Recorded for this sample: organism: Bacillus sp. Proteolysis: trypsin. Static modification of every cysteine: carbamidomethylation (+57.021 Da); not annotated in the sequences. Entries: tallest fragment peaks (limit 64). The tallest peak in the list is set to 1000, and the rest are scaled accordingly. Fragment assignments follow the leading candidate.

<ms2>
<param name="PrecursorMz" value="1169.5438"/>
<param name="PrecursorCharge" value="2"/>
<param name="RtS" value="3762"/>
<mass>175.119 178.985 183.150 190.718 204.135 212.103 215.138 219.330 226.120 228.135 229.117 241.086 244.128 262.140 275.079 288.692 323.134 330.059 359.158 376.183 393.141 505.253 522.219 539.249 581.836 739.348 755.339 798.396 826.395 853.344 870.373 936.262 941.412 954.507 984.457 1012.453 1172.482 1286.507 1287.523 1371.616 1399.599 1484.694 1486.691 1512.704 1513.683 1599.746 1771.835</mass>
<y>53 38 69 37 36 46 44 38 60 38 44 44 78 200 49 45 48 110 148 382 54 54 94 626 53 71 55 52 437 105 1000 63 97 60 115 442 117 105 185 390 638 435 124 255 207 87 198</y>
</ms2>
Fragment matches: 228.135: internal NL | 244.128: y2-18 | 262.140: y2 | 275.079: internal CN | 359.158: y3-17 | 376.183: y3 | 393.141: internal YND | 505.253: b5 | 522.219: y4-17 | 539.249: y4 | 739.348: y6 | 755.339: b7 | 826.395: y7 | 853.344: b8-17 | 870.373: b8 | 941.412: b9 | 984.457: a10 | 1012.453: b10 | 1172.482: b11 | 1286.507: b12 | 1371.616: a13 | 1399.599: b13 | 1484.694: a14 | 1512.704: b14 | 1599.746: b15
Ranking:
* RGGAYYSDAACNLISSIYNDK - 0.99
Elemental formula: C100H152N28O35S
Calculated monoisotopic mass: 2337.0696 Da
Mass error: +1.5 ppm
Share of listed intensity explained: 79%
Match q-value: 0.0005
Observed mass: 2337.073 Da
Order not shown by the fragments: R1-Y5, Y6-S7, S16-I17, D20-K21